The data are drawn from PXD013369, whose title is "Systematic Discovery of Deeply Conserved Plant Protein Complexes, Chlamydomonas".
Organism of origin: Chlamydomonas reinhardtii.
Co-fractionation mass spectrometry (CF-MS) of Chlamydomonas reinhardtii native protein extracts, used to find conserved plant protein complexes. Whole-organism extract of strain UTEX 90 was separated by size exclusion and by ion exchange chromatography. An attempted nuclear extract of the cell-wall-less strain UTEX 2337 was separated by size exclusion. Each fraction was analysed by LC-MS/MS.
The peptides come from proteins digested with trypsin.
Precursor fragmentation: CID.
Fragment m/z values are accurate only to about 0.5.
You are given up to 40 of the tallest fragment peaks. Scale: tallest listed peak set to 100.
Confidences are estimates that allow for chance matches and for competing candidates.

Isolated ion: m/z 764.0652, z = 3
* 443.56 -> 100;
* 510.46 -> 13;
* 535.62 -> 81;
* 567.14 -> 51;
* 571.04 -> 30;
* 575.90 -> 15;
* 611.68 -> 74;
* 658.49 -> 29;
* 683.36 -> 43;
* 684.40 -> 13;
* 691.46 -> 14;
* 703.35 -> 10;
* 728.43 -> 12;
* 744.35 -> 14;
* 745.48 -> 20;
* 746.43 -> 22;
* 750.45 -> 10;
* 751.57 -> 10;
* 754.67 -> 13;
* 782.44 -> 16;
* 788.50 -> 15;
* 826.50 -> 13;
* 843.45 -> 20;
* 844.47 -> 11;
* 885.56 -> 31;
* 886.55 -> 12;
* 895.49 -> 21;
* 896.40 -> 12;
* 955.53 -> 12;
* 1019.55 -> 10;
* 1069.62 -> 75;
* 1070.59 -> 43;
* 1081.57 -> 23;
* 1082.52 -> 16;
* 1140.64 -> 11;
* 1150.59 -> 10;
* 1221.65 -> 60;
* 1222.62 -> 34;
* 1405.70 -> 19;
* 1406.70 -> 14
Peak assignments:
- y6, 691.46
- y7, 788.50
- y8, 885.56
- y8++, 443.56
- y10, 1069.62
- y10++, 535.62
- y11, 1140.64
- y11++, 571.04
- b7, 750.45
- b11, 1150.59
- b11++, 575.90
- b12, 1221.65
- b12++, 611.68
- b14, 1405.70
- b14++, 703.35
- y20++ or b10-H2O, 1019.55
- y8 iso1, 886.55
- y10 iso1, 1070.59
- b12 iso1, 1222.62
- b14 iso1, 1406.70
Sequence: HDELLAAAESIAPSPPPPPQPR
Estimated confidence: 90%
Also possible: none found
Modifications: none; Molecular formula: C102H160N28O32; Mass error: -0.7 ppm; Bond coverage: 6 of 21; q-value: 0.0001; From protein: VHS domain-containing protein (CHLRE_06g292000v5, A0A2K3DQG7); Precursor neutral mass: 2289.174 Da; Residues the ladder does not order: H1-A7, A8-I11, P13-S14, P17-R22